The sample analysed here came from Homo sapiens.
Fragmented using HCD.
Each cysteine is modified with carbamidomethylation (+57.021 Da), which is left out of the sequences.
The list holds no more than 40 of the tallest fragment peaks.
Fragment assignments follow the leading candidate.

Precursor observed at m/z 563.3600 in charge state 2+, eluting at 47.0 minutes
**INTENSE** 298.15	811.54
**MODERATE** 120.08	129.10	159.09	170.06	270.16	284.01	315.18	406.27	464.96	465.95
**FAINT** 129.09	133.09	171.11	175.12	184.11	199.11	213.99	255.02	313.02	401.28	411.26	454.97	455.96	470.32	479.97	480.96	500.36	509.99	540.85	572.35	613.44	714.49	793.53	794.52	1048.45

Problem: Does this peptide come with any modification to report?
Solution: None to report.

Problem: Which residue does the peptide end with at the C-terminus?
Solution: Arginine (R).

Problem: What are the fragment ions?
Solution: y1+ +R 175.12; y3+ +IL 401.28; y4+ +V 500.36; y5+ +L 613.44; y6+ +T 714.49; y7+ +P 811.54; y7++ 406.27; y8++ +K 470.32; b2+ +WK 315.18; y7-H2O+ 793.53; y7-NH3+ 794.52; b2-NH3+ 298.15; int PT-CO 171.11; int PT 199.11; int PTLV 411.26; imm W 159.09

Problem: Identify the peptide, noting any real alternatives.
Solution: WKPTLVILR (99%)

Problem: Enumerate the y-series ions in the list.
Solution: y1, y3, y4, y5, y6, y7 and y8.

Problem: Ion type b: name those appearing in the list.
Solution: b2.

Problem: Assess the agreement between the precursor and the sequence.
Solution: The m/z should be 563.3608 in theory, so the error is -1.4 ppm.

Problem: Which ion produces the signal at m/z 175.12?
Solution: m/z 175.12 is due to y1+, that is, the last residue (R), charge 1+.